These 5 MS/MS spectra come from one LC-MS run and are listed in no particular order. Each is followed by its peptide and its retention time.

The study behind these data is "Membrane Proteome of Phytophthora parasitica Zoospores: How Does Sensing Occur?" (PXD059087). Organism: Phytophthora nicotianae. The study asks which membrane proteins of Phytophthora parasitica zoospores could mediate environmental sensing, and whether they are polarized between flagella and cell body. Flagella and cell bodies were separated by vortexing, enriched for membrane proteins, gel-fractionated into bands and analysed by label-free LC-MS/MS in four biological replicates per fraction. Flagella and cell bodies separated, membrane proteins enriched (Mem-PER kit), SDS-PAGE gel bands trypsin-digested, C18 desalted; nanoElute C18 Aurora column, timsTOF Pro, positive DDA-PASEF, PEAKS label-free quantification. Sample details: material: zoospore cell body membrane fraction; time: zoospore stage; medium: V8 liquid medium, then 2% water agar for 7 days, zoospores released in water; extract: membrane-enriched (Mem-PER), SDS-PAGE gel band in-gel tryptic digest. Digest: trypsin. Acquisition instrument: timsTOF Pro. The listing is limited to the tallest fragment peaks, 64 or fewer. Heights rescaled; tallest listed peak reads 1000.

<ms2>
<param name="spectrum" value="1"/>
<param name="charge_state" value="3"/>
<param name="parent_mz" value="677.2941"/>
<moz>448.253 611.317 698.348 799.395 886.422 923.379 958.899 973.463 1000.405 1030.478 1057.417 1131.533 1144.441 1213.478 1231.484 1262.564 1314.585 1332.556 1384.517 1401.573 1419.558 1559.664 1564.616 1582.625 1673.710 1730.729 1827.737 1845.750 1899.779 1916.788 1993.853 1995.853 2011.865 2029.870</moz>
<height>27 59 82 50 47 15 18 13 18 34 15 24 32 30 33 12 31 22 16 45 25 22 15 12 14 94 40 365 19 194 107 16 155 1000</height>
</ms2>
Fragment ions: y4+ (448.253), y5+ (611.317), y6+ (698.348), y7+ (799.395), y8+ (886.422), y17++ (923.379), y18++ (958.899), y9+ (973.463), b9+ (1000.405), y10+ (1030.478), b10+ (1057.417), y11+ (1131.533), b11+ (1144.441), b12-H2O+ (1213.478), b12+ (1231.484), y12+ (1262.564), b13+ (1332.556), b14-H2O+ (1401.573), b14+ (1419.558), y14+ (1559.664), b15-H2O+ (1564.616), b15+ (1582.625), y15+ (1673.710), y16+ (1730.729), y17-H2O+ (1827.737), y17+ (1845.750), y18-NH3+ (1899.779), y18+ (1916.788), prec+ (2029.870)
Ranking: {"LADGNC[Carbamidomethyl]HMTGSSTSYTATR": "99%"}
Elution time: 10.7 minutes

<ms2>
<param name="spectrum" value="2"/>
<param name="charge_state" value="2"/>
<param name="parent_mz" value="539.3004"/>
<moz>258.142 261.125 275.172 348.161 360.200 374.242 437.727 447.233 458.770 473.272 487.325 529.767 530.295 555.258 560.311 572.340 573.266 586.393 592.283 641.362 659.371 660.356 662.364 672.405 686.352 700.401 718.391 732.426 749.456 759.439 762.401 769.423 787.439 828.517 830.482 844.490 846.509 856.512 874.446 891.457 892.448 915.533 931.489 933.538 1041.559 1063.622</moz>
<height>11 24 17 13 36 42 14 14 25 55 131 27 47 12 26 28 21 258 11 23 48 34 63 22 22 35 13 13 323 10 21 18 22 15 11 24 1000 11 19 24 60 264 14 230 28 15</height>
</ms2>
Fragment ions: y2-NH3+ (258.142), PY internal (261.125), y2+ (275.172), y3+ (374.242), y4+ (487.325), prec-H2O++ (530.295), b6-H2O+ (573.266), y5+ (586.393), b7-H2O+ (686.352), PYVIVQ internal (700.401), y6-NH3+ (732.426), y6+ (749.456), y7+ (846.509), y8-H2O+ (915.533), b9+ (931.489), y8+ (933.538)
Ranking: {"GSSPYVIVQK": "99%"}
Elution time: 16.1 minutes

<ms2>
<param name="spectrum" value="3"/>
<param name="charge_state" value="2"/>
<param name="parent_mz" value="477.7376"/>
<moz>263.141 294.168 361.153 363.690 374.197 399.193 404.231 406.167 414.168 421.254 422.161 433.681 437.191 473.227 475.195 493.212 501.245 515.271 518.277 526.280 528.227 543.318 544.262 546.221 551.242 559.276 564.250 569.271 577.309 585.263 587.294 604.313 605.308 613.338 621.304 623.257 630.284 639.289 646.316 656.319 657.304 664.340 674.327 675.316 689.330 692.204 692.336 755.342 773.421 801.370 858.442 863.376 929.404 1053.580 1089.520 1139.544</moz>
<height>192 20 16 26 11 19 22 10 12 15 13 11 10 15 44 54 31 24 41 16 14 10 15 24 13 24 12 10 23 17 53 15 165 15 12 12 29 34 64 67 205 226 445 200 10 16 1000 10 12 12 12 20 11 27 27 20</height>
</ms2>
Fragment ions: y2+ (263.141), b4+ (404.231), b5-NH3+ (501.245), b5+ (518.277), y5+ (551.242), a6+ (577.309), b6-H2O+ (587.294), b6+ (605.308), b7-H2O+ (674.327), b7-NH3+ (675.316), b7+ (692.336), y7+ (755.342)
Ranking: {"KAFGNSSPF": "98%"}
Elution time: 18.6 minutes

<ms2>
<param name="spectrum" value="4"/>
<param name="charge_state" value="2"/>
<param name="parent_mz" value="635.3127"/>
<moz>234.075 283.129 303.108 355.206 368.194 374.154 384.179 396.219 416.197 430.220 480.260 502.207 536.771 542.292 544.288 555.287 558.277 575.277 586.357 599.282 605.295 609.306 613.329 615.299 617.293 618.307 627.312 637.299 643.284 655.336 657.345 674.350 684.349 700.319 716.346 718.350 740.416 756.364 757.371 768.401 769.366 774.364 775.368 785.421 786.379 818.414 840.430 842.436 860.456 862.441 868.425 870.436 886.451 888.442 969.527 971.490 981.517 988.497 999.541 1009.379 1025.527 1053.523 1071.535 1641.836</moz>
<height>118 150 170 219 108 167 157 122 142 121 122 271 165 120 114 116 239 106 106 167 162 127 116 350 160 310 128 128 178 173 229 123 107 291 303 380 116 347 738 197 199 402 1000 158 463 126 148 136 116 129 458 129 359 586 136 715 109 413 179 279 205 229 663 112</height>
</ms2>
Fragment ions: y2+ (283.129), b3+ (303.108), b4+ (374.154), y3+ (384.179), b5+ (502.207), b6+ (615.299), y6+ (655.336), b7+ (716.346), y7+ (768.401), b9-H2O+ (868.425), b9+ (886.451), b11-NH3+ (1071.535)
Ranking: {"C[Carbamidomethyl]AAAQLTGITTY": "99%"}
Elution time: 30.5 minutes

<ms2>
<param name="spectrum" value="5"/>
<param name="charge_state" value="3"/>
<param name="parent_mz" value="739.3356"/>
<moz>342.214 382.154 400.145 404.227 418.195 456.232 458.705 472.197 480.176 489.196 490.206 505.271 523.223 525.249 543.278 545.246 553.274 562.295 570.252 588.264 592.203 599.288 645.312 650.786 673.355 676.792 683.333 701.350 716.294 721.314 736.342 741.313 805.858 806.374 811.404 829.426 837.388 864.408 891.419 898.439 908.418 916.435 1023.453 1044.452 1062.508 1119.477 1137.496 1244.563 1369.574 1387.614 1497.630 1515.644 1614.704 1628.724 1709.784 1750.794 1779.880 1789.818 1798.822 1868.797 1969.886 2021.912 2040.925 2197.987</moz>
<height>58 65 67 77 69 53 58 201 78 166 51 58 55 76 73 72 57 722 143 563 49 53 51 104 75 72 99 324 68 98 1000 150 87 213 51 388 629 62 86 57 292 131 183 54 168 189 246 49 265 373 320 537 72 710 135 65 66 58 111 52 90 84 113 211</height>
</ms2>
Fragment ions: b5-H2O+ (400.145), y4+ (404.227), SYND internal (480.176), b6+ (489.196), y5+ (505.271), y6+ (562.295), b7-H2O+ (570.252), b7+ (588.264), y12++ (650.786), a8+ (673.355), b8-H2O+ (683.333), b8+ (701.350), y7+ (736.342), y15-H2O++ (805.858), b9-H2O+ (811.404), y8+ (837.388), y16++ (864.408), y17-NH3++ (891.419), b10-H2O+ (898.439), y9+ (908.418), b10+ (916.435), y10+ (1023.453), y11-H2O+ (1119.477), y11+ (1137.496), y13-H2O+ (1369.574), y13+ (1387.614), y14-H2O+ (1497.630), y14+ (1515.644), y15+ (1628.724), y16-H2O+ (1709.784), y17+ (1798.822), y20-NH3+ (2040.925)
Ranking: {"SADGSAVIQSYNDATC[Propionamide]GTAGTR": "90%"}
Elution time: 21.4 minutes